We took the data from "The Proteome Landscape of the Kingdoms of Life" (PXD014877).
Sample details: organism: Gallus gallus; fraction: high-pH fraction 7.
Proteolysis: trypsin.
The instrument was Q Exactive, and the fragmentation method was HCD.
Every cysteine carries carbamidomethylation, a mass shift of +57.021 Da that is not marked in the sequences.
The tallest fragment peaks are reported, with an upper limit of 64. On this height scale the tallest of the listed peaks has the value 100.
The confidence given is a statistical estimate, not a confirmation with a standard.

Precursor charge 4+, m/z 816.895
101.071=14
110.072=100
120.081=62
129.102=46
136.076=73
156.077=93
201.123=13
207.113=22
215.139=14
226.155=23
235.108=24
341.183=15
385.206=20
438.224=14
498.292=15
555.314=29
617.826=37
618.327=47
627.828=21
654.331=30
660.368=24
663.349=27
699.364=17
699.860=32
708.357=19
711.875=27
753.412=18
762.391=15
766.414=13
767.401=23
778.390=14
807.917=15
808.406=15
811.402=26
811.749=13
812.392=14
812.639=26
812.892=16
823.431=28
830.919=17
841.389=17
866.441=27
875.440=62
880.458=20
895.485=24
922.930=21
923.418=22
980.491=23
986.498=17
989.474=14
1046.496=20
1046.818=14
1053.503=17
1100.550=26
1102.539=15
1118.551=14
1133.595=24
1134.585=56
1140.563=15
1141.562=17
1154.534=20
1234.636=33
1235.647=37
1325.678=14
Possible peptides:
1. KPSLEPDKPAEDIYTYEEFHPFLFSQH (high)
Cleavages seen: 11 of 26
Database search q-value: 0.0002
From protein: Ribosome quality control complex subunit NEMF (NEMF, A0A8V0Z307)
Neutral mass: 3263.551 Da
Annotated peaks: imm. Q = 101.071; imm. H = 110.072; imm. F = 120.081; imm. Y = 136.076; y1 = 156.077; b2 = 226.155; internal PDK = 341.183; y7^2+ = 438.224; b5 = 555.314; b12^2+ = 654.331; b7 = 767.401; y6 = 778.390; precursor-H2O^4+ = 812.392; precursor-NH3^4+ = 812.639; precursor-NH3^4+ iso1 = 812.892; y13^2+ = 841.389; y7 = 875.440; b8 = 895.485; y14^2+ = 922.930; b18^2+ = 1053.503; y9-H2O = 1141.562